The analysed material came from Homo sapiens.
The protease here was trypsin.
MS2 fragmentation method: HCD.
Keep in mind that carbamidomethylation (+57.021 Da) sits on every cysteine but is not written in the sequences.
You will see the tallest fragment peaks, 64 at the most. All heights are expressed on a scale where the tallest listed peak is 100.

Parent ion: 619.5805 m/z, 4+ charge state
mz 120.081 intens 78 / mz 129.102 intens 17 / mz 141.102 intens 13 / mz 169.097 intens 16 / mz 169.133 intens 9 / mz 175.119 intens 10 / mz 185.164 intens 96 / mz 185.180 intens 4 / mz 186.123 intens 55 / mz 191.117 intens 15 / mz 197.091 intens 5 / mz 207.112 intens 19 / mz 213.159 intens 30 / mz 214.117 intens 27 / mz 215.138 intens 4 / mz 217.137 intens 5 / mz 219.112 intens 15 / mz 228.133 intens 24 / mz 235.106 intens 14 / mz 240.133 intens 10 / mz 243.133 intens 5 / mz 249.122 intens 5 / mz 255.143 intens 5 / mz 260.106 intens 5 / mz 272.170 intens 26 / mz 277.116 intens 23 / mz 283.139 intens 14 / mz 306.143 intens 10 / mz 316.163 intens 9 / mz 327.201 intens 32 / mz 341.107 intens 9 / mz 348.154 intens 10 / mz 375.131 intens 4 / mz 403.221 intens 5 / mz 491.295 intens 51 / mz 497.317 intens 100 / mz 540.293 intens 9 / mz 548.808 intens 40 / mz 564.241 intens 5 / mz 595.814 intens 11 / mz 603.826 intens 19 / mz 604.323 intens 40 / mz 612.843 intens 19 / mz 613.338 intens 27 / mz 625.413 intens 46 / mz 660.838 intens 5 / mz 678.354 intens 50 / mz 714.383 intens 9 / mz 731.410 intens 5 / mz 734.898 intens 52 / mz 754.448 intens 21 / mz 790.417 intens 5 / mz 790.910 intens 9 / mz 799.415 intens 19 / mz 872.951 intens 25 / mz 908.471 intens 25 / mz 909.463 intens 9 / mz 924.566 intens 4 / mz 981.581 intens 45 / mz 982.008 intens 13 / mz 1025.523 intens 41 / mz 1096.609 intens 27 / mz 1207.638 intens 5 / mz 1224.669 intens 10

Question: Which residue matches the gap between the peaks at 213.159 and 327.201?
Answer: For a gap of 114.042, the match is asparagine (N), with residue mass 114.043.

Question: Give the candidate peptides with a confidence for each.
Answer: VLNVSFAFELMQDGGLEKPKPR (prob. 99%)

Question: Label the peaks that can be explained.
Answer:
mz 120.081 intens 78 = imm F / mz 129.102 intens 17 = ? / mz 141.102 intens 13 = ? / mz 169.097 intens 16 = ? / mz 169.133 intens 9 = ? / mz 175.119 intens 10 = y1 / mz 185.164 intens 96 = a2 / mz 185.180 intens 4 = ? / mz 186.123 intens 55 = internal NV-CO / mz 191.117 intens 15 = internal FA-CO / mz 197.091 intens 5 = ? / mz 207.112 intens 19 = internal SF-CO / mz 213.159 intens 30 = b2 / mz 214.117 intens 27 = internal NV / mz 215.138 intens 4 = internal EL-CO / mz 217.137 intens 5 = ? / mz 219.112 intens 15 = internal FA / mz 228.133 intens 24 = internal LN / mz 235.106 intens 14 = internal SF / mz 240.133 intens 10 = ? / mz 243.133 intens 5 = internal EL / mz 249.122 intens 5 = internal FE-CO / mz 255.143 intens 5 = y2-NH3 / mz 260.106 intens 5 = internal MQ / mz 272.170 intens 26 = y2 / mz 277.116 intens 23 = internal FE / mz 283.139 intens 14 = ? / mz 306.143 intens 10 = internal SFA / mz 316.163 intens 9 = ? / mz 327.201 intens 32 = b3 / mz 341.107 intens 9 = ? / mz 348.154 intens 10 = internal AFE / mz 375.131 intens 4 = internal MQD / mz 403.221 intens 5 = ? / mz 491.295 intens 51 = y9(2+) / mz 497.317 intens 100 = y4 / mz 540.293 intens 9 = y10-NH3(2+) / mz 548.808 intens 40 = y10(2+) / mz 564.241 intens 5 = ? / mz 595.814 intens 11 = ? / mz 603.826 intens 19 = y11-H2O(2+) / mz 604.323 intens 40 = y11-NH3(2+) / mz 612.843 intens 19 = y11(2+) / mz 613.338 intens 27 = ? / mz 625.413 intens 46 = y5 / mz 660.838 intens 5 = ? / mz 678.354 intens 50 = y12(2+) / mz 714.383 intens 9 = b7-NH3 / mz 731.410 intens 5 = b7 / mz 734.898 intens 52 = y13(2+) / mz 754.448 intens 21 = y6 / mz 790.417 intens 5 = y14-H2O(2+) / mz 790.910 intens 9 = y14-NH3(2+) / mz 799.415 intens 19 = y14(2+) / mz 872.951 intens 25 = y15(2+) / mz 908.471 intens 25 = y16(2+) / mz 909.463 intens 9 = ? / mz 924.566 intens 4 = y8 / mz 981.581 intens 45 = y9 / mz 982.008 intens 13 = y17(2+) / mz 1025.523 intens 41 = y18(2+) / mz 1096.609 intens 27 = y10 / mz 1207.638 intens 5 = y11-NH3 / mz 1224.669 intens 10 = y11